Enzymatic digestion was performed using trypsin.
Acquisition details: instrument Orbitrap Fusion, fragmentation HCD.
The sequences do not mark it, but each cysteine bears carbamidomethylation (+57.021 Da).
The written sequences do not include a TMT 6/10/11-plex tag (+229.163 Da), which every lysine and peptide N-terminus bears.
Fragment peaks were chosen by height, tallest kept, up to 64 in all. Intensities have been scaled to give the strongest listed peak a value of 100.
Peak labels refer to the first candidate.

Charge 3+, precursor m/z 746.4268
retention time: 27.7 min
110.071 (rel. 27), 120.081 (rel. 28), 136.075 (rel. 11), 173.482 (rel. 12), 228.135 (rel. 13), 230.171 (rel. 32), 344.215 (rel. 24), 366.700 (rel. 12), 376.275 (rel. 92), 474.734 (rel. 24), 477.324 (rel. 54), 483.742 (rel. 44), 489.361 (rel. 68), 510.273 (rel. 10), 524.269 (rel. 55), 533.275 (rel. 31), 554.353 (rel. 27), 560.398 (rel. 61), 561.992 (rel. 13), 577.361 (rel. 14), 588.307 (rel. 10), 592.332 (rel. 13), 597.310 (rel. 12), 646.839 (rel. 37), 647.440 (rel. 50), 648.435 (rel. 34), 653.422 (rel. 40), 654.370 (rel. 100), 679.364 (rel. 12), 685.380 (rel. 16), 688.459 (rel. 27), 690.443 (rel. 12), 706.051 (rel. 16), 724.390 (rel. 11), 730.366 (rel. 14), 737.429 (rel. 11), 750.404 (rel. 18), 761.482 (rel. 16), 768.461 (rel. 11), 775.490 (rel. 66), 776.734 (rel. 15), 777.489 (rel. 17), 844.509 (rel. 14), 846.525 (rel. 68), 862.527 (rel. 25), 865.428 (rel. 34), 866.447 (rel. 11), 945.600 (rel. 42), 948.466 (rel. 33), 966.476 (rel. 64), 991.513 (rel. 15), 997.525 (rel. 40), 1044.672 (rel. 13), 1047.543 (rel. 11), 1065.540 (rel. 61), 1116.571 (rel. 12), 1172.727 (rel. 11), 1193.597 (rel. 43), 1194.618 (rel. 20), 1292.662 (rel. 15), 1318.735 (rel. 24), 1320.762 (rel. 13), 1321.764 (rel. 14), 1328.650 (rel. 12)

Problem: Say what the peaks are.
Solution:
mz,ion
376.275,y1 +K
489.361,y2 +L
560.398,y3 +A
688.459,y4 +Q
775.490,y5 +S
846.525,y6 +A
945.600,y7 +V
1044.672,y8 +V
1172.727,y9 +Q
592.332,b3 +AYQ
679.364,b4 +S
750.404,b5 +A
865.428,b6 +D
966.476,b7 +T
1065.540,b8 +V
1193.597,b9 +Q
1292.662,b10 +V
948.466,b7-H2O
1047.543,b8-H2O
228.135,internal VQ
136.075,imm(Y)
230.171,cleaved tag

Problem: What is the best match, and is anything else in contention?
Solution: AYQSADTVQVVASQALK (confidence 99%)

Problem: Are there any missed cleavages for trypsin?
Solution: None present.